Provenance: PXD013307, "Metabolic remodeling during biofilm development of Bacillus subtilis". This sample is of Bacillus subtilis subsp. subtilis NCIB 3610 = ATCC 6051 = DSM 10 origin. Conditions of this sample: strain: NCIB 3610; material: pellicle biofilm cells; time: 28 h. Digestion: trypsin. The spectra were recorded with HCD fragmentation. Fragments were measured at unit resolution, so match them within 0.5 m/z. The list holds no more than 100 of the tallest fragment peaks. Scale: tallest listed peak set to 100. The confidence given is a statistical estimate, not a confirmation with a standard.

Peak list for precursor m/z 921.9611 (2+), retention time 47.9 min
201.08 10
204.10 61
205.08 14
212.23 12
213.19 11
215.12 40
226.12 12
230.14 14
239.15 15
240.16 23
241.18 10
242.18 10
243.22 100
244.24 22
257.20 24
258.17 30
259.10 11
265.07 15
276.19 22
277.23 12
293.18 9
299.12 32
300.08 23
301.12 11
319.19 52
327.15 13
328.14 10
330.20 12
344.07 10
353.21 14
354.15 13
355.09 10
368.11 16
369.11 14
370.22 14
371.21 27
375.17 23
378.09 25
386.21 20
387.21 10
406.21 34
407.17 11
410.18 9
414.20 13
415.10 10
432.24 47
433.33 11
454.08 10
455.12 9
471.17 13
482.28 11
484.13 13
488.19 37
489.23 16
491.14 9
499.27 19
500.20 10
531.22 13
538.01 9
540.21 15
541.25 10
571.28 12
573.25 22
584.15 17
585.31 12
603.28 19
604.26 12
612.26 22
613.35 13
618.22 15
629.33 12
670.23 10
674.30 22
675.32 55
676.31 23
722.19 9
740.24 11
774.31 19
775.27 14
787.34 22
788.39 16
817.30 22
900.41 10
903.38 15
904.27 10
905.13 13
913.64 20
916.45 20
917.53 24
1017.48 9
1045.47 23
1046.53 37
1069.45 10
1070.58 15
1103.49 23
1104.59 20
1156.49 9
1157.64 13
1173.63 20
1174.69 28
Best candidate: LEYYTQEELADIVTR
Estimated confidence: high
Chemical formula: C82H127N19O29
Error: +1.6 ppm
Explained intensity: 24%
Source protein: Holliday junction branch migration complex subunit RuvB (ruvB, O32055)
Protein positions: 179-193
Protein's organism: Bacillus subtilis
Observed mass: 1841.908 Da
Order taken from the database: L1-E2, Y4-T5, T14-R15
Assigned peaks: 215.12 = a2, 243.22 = b2, 276.19 = y2, 375.17 = y3, 378.09 = a3, 406.21 = b3, 407.17 = b3 13C, 488.19 = y4, 489.23 = y4 13C, 603.28 = y5, 670.23 = b5, 674.30 = y6, 787.34 = y7, 916.45 = y8, 1045.47 = y9, 1173.63 = y10